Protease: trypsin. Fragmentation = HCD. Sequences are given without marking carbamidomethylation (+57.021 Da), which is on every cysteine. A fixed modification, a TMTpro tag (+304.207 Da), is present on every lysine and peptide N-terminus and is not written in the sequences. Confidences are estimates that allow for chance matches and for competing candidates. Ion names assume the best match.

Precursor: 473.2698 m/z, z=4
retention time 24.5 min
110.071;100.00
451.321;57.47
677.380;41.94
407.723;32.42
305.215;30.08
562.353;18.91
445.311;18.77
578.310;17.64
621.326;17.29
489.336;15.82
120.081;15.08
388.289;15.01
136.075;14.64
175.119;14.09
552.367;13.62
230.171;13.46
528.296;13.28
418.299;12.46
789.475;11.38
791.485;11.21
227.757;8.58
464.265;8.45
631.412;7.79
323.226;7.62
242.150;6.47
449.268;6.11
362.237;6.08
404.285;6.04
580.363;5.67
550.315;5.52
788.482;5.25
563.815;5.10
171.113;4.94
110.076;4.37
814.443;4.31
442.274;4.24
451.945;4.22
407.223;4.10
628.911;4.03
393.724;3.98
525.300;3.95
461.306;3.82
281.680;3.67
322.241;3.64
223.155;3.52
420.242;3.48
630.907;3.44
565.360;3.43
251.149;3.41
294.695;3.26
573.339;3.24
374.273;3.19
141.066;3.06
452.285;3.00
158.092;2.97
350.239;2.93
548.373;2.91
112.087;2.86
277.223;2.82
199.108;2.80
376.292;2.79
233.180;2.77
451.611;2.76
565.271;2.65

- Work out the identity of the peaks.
  110.071 [Imm-H]; 171.113 [internal PT-28]; 199.108 [internal PT]; 223.155 [internal HL-28]; 242.150 [internal LQ]; 251.149 [internal HL]; 305.215 [tag ion]; 362.237 [b1]; 407.723 [b5^2+]; 449.268 [b2]; 451.321 [y1]; 464.265 [b6^2+]; 528.296 [b7^2+]; 550.315 [a3]; 552.367 [y2]; 563.815 [b8^2+]; 578.310 [b3]; 621.326 [b9^2+]; 631.412 [y3-18]; 677.380 [b4]; 814.443 [b5]

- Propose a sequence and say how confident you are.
  GSEVHLQADPTK
Match probability: 0.99

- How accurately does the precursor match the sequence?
  Error in ppm: -0.1 (calculated m/z 473.2699).

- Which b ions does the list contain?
  b1, b2, b3, b4, b5, b6, b7, b8 and b9.